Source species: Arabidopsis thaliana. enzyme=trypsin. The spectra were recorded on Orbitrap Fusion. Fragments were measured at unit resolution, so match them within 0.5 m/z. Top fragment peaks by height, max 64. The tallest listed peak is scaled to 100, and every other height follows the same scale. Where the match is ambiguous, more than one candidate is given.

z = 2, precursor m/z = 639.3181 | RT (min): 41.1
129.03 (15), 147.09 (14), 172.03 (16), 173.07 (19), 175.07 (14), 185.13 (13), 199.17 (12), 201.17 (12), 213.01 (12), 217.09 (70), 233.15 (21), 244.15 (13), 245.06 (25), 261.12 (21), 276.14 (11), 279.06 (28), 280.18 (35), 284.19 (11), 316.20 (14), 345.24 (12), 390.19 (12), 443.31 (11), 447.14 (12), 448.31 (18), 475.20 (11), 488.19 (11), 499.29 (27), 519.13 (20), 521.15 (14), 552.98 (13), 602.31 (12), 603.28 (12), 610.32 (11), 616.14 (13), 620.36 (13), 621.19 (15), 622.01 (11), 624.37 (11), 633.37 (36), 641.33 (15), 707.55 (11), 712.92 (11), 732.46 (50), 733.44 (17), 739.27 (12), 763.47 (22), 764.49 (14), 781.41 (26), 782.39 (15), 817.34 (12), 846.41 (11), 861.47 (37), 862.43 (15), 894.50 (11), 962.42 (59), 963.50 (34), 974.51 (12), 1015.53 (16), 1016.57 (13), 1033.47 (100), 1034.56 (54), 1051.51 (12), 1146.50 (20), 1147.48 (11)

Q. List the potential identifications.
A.
* MLATEVNASWR (99%)

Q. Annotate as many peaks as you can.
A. 175.07 [y1], 217.09 [a2], 245.06 [b2], 316.20 [b3], 448.31 [y3], 519.13 [y4], 633.37 [y5], 732.46 [y6], 733.44 [y6 isotope], 861.47 [y7], 862.43 [y7 isotope], 962.42 [y8], 963.50 [y8 isotope], 1033.47 [y9], 1034.56 [y9 isotope], 1146.50 [y10], 1147.48 [y10 isotope]

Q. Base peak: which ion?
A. The peak at m/z 1033.47 belongs to y9, i.e. the last 9 residues (ATEVNASWR), charge 1+.

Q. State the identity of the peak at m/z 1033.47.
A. m/z 1033.47 = y9; the last 9 residues (ATEVNASWR), charge 1+.

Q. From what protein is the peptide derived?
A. Uricase (At2g26230, O04420), residues 183 to 193; the same sequence is also encoded elsewhere (other genes: 3).